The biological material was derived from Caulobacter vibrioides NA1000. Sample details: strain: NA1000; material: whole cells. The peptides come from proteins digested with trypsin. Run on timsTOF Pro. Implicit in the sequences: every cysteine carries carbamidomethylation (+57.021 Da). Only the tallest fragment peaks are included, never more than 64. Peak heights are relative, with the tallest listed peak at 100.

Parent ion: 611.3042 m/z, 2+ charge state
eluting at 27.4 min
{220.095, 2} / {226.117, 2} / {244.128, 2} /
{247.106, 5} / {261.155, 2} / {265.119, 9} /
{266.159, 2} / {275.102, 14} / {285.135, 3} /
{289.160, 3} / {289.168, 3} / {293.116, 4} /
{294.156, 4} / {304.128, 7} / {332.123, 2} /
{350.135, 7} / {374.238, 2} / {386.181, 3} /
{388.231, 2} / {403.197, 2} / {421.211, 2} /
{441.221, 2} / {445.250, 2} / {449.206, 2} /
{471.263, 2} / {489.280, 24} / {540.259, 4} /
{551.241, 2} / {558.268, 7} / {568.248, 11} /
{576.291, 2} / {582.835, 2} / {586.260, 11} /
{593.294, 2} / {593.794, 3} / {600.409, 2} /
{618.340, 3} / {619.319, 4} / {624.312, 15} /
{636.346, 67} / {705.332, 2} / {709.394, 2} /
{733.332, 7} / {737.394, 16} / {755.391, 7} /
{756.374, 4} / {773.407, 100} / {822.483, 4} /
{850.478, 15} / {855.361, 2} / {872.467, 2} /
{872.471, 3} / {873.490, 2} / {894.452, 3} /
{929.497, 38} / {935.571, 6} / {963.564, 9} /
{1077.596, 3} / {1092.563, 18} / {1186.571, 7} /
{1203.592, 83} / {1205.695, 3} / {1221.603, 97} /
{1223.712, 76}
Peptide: EYGVHFTVNR
ID confidence: confident, 99%
Chemical formula: C55H80N16O16
Precursor mass error: +0.0 ppm
Explained intensity: 61%
From protein: Tyrosine--tRNA ligase (tyrS, B8GWL9)
Taxon: Caulobacter vibrioides
Order not shown by the fragments: N9-R10
Fragment assignments: y6 = 773.407, precursor = 1221.603, y5 = 636.346, y8 = 929.497, y4 = 489.280, y9 = 1092.563, b2-H2O = 275.102, b5 = 586.260, b5-H2O = 568.248, a2 = 265.119, y6-H2O = 755.391, b3 = 350.135, b6 = 733.332, a5 = 558.268, GVH internal = 294.156, b2 = 293.116, y5-NH3 = 619.319, y6-NH3 = 756.374, HF internal = 285.135, y7 = 872.471, y5-H2O = 618.340, HFT internal = 386.181, y2 = 289.160, a6 = 705.332, b4 = 449.206, b3-H2O = 332.123, y3 = 388.231, y4-H2O = 471.263, a4 = 421.211